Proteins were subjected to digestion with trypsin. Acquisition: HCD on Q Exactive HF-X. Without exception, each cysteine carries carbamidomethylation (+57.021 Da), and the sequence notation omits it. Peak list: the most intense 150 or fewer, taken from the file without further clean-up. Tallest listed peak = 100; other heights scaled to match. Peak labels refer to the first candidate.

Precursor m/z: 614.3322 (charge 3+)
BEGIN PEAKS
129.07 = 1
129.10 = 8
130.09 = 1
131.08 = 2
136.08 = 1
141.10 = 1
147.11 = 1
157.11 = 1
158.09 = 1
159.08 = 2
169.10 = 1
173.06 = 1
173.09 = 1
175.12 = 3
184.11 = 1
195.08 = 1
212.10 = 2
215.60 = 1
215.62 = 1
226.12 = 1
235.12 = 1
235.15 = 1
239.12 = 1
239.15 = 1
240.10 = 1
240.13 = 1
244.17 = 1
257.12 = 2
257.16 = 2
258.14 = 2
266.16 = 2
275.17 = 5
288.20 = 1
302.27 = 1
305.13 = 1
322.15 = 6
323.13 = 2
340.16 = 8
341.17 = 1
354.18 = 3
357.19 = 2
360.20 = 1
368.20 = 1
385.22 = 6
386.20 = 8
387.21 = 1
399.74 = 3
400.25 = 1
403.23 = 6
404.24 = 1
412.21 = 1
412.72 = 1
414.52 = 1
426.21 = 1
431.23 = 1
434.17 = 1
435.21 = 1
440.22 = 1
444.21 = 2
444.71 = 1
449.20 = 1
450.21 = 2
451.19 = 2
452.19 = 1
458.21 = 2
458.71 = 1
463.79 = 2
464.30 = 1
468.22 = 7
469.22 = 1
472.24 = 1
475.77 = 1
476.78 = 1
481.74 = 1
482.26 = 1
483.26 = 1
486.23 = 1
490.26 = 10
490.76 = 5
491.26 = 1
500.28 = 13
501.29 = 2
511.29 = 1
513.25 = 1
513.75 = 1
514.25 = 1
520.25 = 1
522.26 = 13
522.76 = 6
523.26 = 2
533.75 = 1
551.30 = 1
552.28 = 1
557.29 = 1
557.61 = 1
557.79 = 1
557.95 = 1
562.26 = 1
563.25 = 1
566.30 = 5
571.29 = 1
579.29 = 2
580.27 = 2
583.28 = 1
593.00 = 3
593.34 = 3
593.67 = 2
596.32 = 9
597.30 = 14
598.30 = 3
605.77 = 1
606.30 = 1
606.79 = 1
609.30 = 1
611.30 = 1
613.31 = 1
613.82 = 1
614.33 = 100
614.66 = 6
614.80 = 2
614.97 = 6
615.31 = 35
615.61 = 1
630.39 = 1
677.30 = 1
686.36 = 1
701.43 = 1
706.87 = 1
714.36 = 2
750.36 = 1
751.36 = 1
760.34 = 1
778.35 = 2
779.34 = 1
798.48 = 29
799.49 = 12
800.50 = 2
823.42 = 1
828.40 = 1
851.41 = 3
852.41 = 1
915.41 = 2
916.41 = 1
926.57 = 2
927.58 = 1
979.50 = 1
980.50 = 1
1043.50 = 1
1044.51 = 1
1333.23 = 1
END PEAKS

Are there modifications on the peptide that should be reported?
Yes, as follows: oxidation on M4.

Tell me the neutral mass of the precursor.
1839.975 Da [(m/z − 1.00728) × 3].

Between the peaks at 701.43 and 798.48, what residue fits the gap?
Gap 97.05: proline (P), residue mass 97.05.

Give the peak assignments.
175.12,y1 +R
288.20,y2 +I
630.39,y6
701.43,y7 +A
798.48,y8 +P
399.74,y8(2+)
926.57,y9 +K
463.79,y9(2+)
158.09,b3(2+) +RGT
563.25,b5 +M[Oxidation]T
677.30,b6 +N
778.35,b7 +T
915.41,b8 +H
458.21,b8(2+)
1043.50,b9 +K
522.26,b9(2+)
606.30,b11(2+) +PA
157.11,y1-H2O
613.31,b6-CH4SO
714.36,b7-CH4SO
760.34,b7-H2O
851.41,b8-CH4SO
449.20,b8-H2O(2+)
979.50,b9-CH4SO
513.25,b9-H2O(2+)
562.26,b10-NH3(2+)
597.30,b11-H2O(2+)
750.36,a7
593.00,parent-CH4SO(3+)
240.13,internal PAA
511.29,internal PAATGI
400.25,y8(2+) 13C
458.71,b8(2+) 13C
464.30,y9(2+) 13C
513.75,b9-H2O(2+) 13C
514.25,b9-H2O(2+) 13C2
522.76,b9(2+) 13C
523.26,b9(2+) 13C2
593.34,parent-CH4SO(3+) 13C
593.67,parent-CH4SO(3+) 13C2
799.49,y8 13C
800.50,y8 13C2
852.41,b8-CH4SO 13C
916.41,b8 13C
927.58,y9 13C
980.50,b9-CH4SO 13C
1044.51,b9 13C

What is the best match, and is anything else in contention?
{"RGTM[Oxidation]TNTHKPAATGIIR": "almost certain, 99%"}

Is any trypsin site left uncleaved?
Cleavage was missed after R1, for a total of 1.

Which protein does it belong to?
40S ribosomal protein S19 (Esi_0187_0055, D7FP92), residues 90 to 106.